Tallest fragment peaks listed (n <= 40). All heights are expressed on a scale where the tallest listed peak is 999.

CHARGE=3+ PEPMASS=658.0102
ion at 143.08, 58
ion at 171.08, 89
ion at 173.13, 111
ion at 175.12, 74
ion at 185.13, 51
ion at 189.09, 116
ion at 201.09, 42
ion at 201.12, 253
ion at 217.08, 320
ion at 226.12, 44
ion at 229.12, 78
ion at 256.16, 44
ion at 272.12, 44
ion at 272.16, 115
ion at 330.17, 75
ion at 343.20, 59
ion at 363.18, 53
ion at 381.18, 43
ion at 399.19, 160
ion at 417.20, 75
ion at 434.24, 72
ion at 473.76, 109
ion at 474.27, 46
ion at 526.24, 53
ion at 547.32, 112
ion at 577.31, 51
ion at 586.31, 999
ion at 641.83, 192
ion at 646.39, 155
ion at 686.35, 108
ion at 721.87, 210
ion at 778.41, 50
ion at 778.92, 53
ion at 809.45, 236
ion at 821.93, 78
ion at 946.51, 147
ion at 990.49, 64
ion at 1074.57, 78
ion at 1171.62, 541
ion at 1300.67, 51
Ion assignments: 175.12 y1 | 434.24 y4 | 547.32 y5 | 646.39 y6 | 809.45 y7 | 946.51 y8 | 473.76 y8++ | 1074.57 y10 | 1171.62 y11 | 586.31 y11++ | 1300.67 y12 | 686.35 y13++ | 721.87 y14++ | 778.41 y15++ | 821.93 y16++ | 217.08 b2 | 330.17 b3 | 417.20 b4 | 577.31 y11-H2O++ | 641.83 y12-H2O++ | 399.19 b4-H2O | 189.09 a2 | 143.08 int AA | 173.13 int IS-CO | 185.13 int LA | 201.12 int IS | 226.12 int PGA | 229.12 int DI | 256.16 int LAA | 272.12 int AAE | 272.16 int SLA | 343.20 int SLAA | 526.24 int PGAHY | 778.92 y15++ isotope
First choice: TDISLAAEPGAHYVLASTR, probability 0.99
PTMs: none; Formula: C86H138N24O29; Theoretical neutral mass: 1971.0062 Da; Error: +1.3 ppm; Cleavages seen: 14 of 18; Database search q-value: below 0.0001; Source protein: MPN domain-containing protein (FRAAL1498, Q0RQM0); Taxon: Frankia alni

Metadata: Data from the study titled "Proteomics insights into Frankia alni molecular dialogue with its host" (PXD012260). This sample is of Frankia alni ACN14a origin. Cleaved with trypsin. Source instrument: Q Exactive.